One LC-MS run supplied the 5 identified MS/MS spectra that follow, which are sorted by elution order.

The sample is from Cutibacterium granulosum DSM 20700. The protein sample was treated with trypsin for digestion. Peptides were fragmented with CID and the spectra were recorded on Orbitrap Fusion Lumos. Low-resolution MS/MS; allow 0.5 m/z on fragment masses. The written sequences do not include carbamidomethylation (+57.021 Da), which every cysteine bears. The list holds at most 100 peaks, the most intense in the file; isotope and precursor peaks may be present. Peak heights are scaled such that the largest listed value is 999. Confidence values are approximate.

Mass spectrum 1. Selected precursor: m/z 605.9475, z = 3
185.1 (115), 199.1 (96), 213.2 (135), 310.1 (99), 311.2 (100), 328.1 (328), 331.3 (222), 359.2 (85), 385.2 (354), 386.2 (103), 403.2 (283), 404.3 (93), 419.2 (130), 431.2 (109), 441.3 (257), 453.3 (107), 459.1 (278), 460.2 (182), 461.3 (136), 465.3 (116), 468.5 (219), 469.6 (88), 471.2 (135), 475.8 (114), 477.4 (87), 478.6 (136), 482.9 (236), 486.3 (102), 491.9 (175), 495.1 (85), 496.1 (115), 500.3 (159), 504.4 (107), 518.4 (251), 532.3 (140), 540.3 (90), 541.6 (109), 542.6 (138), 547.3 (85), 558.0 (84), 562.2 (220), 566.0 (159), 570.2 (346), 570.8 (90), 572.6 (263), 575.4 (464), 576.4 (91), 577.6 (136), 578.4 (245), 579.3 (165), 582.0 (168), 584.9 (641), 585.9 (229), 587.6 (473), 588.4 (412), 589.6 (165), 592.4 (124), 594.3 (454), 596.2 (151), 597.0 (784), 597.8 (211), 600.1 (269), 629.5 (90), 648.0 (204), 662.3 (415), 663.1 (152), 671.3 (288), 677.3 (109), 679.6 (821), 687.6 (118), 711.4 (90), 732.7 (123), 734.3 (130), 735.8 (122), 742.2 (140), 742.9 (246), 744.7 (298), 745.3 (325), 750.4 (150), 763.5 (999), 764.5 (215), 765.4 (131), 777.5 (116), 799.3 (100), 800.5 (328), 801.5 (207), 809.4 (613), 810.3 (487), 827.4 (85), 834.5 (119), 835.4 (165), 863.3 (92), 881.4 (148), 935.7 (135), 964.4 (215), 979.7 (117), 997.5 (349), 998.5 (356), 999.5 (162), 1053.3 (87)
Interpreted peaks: y3 +QKK = 403.2; y5 +GD = 575.4; y6 +S = 662.3; y7 +T = 763.5; y8 +A = 834.5; y9^2 +T = 468.5; y11^2 +GM[Oxidation] = 570.2; y13^2 +FA = 679.6; y14^2 +M = 745.3; y15^2 +E = 809.4; b2 +TP = 199.1; b3 +E = 328.1; b4 +M = 459.1; b6 +FA = 677.3; b7 +G = 734.3; b8^2 +M[Oxidation] = 441.3; b9^2 +T = 491.9; b10 +A = 1053.3; b16^2 = 835.4; y3-18 = 385.2; b3-18 = 310.1; y4 or b10-18^2 = 518.4; y3 isotope = 404.3; y5 isotope = 576.4; y6 isotope = 663.1; y7 isotope = 764.5
Best match: TPEMFAGM[Oxidation]TATSGDQKK [90%]; or TPEM[Oxidation]FAGMTATSGDQKK [5%]
Elemental formula: C75H122N20O28S2
Bond coverage: 12 of 16
Order not fixed by the main ion series: T1-P2, F5-A6, G13-D14, Q15-K16

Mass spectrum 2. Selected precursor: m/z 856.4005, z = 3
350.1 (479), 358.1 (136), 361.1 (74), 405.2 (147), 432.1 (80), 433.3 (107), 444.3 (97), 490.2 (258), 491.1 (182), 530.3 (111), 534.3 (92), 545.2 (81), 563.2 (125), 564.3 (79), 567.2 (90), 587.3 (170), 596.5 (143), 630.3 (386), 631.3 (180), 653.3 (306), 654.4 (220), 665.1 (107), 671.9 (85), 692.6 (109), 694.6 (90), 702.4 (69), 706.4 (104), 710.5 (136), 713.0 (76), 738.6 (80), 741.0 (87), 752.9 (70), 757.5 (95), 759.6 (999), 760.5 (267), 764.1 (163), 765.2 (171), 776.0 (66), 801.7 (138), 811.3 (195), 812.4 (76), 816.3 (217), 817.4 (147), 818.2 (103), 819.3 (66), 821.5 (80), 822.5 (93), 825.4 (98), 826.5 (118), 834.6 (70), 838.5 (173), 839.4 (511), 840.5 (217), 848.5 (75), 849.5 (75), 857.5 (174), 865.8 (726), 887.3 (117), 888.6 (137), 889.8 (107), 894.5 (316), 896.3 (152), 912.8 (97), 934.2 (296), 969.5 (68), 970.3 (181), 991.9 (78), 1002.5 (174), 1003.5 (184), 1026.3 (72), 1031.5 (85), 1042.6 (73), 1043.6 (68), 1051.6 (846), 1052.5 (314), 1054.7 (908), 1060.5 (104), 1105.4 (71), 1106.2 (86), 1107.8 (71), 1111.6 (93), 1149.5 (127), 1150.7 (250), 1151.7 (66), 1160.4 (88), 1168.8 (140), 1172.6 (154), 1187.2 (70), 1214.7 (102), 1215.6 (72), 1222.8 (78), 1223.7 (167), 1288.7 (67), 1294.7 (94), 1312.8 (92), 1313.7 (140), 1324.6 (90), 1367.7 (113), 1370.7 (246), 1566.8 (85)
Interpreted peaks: y9 = 1214.7; y10 +R = 1370.7; y11^2 +F = 759.6; y12^3 +D = 545.2; y13^2 +P = 865.8; y14^2 +H = 934.2; b7 = 838.5; b7-17 = 821.5; y4 or b5 = 630.3; b14-18^2 or b14-17^2 = 839.4; y9 isotope = 1215.6
Best match: IIENCAHPDFRPMLQDYYER [90%]
Elemental formula: C113H167N31O34S2
Bond coverage: 6 of 19
Order not fixed by the main ion series: I1-A6, P12-R20

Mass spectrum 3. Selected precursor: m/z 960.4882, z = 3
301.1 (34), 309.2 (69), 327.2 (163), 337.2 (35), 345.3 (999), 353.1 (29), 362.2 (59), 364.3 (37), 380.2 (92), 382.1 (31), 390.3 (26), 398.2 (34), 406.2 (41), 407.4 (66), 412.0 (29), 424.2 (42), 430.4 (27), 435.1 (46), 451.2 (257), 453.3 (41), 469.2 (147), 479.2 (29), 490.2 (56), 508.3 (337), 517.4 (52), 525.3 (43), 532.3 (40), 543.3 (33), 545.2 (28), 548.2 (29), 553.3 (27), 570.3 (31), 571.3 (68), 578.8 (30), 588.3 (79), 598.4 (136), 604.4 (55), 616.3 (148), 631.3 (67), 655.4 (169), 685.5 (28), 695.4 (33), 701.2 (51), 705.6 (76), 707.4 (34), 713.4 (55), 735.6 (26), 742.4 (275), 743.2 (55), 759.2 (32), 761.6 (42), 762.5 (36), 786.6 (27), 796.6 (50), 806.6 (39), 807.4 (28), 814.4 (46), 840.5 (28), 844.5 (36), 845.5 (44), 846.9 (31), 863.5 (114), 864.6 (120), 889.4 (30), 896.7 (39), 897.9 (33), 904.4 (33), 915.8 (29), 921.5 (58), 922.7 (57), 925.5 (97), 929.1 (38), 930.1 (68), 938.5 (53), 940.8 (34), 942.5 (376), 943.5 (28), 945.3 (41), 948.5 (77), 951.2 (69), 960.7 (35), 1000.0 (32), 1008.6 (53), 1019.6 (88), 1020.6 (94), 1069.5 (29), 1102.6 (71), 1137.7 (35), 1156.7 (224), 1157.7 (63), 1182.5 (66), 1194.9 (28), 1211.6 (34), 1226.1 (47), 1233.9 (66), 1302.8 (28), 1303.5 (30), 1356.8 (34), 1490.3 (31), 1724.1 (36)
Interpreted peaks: y5 = 631.3; y6^2 +Q = 380.2; y9 +PYH = 1156.7; y11 +TV = 1356.8; y12^2 +L = 735.6; b3 +NGE = 301.1; b8 = 844.5; b11 +LKP = 1182.5; y6-17 = 742.4; y6-17 isotope = 743.2; y9 isotope = 1157.7
Best match: NGEIDLSDLKPLDLTVPYHQPCQVK [90%]
Elemental formula: C127H203N33O41S
Bond coverage: 8 of 24
Order not fixed by the main ion series: N1-E3, I4-D8, L9-P11, L12-D13, T15-V16, P17-H19, P21-K25

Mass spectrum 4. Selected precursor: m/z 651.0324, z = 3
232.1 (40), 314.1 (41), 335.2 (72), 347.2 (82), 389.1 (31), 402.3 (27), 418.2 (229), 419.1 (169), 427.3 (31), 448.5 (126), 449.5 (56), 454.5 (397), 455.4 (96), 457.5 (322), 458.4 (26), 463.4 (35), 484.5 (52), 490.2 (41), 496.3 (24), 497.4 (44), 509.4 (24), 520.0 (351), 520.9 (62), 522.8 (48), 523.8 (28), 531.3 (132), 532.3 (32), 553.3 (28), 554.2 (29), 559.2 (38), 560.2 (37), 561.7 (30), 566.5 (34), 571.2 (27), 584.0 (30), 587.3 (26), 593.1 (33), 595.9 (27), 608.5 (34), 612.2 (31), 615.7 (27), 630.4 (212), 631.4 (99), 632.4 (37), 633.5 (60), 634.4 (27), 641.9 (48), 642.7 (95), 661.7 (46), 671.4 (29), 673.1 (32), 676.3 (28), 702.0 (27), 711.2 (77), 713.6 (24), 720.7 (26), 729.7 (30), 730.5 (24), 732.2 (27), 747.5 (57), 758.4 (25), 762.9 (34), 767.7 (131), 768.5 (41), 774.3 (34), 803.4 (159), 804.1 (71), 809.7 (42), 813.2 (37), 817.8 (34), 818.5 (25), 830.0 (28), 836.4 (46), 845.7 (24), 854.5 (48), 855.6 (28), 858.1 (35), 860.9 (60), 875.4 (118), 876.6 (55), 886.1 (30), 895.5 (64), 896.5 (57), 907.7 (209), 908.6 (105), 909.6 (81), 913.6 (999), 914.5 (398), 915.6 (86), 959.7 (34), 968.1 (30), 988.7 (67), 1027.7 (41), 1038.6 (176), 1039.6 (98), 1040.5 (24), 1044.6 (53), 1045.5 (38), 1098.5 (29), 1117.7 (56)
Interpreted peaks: y2 +GR = 232.1; y3 +D = 347.2; y4 +A = 418.2; y5 +L = 531.3; y6 +V = 630.4; y9 +PSV = 913.6; y9^2 = 457.5; y10 +M = 1044.6; b5 = 553.3; b9 = 907.7; b9^2 = 454.5; b10 +M = 1038.6; b10^2 = 520.0; b15^2 = 767.7; b16^2 +A = 803.4; y9-18^2 = 448.5; y5 isotope = 532.3; y6 isotope = 631.4; b9 isotope = 908.6; y9 isotope = 914.5; b10 isotope = 1039.6; y10 isotope = 1045.5
Best match: RPADLVLAAMPSVVLADGR [99%]
Elemental formula: C85H147N25O25S
Bond coverage: 8 of 18
From protein: ADP-dependent (S)-NAD(P)H-hydrate dehydratase (nnrD, U1GHJ6)
Order not fixed by the main ion series: R1-L5, V6-A9, P11-V13, G18-R19

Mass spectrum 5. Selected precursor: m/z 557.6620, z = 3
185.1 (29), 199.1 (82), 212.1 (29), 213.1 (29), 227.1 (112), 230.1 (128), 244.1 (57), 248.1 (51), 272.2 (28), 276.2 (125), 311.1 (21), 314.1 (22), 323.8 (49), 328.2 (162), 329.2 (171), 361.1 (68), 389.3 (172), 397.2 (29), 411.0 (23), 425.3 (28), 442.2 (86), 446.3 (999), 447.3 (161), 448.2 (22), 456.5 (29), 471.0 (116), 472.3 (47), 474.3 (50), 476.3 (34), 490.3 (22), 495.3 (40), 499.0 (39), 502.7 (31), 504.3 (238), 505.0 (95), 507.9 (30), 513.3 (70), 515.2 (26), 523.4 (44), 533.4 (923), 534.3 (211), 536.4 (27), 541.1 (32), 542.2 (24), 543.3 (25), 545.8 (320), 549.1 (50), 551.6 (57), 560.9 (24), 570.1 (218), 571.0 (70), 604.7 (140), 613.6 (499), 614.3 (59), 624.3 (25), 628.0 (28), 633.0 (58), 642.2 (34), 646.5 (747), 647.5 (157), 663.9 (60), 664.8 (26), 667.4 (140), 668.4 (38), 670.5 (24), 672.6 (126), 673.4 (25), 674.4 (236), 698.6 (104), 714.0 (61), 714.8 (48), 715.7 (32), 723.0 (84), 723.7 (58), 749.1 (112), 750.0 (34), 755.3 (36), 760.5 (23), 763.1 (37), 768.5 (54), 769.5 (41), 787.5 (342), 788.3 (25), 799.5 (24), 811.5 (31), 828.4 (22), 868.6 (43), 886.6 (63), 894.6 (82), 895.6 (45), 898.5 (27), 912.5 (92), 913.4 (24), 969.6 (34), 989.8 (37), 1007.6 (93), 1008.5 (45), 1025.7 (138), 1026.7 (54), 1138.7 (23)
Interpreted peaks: y2 +TR = 276.2; y3 +I = 389.3; y4 +G = 446.3; y5 +S = 533.4; y6 +L = 646.5; y13^2 = 672.6; y14^2 +T = 723.0; b2 +LL = 227.1; b3 +T = 328.2; b4 +P = 425.3; b6 +EL = 667.4; b7 +T = 768.5; b9 +GS = 912.5; b10 +I = 1025.7; b11 +L = 1138.7; b11^2 = 570.1; b12^2 +S = 613.6; b14^2 +GI = 698.6; b15^2 +T = 749.1; b5-18 = 536.4; b10-18 = 1007.6; b10-18^2 = 504.3; a2 = 199.1; y4 isotope = 447.3; y5 isotope = 534.3; y6 isotope = 647.5; b6 isotope = 668.4; b9 isotope = 913.4; b10-18 isotope = 1008.5; b10 isotope = 1026.7
Best match: LLTPELTGSILSGITR [99%]
Elemental formula: C74H131N19O24
Bond coverage: 12 of 15
Order not fixed by the main ion series: E5-L6, G8-S9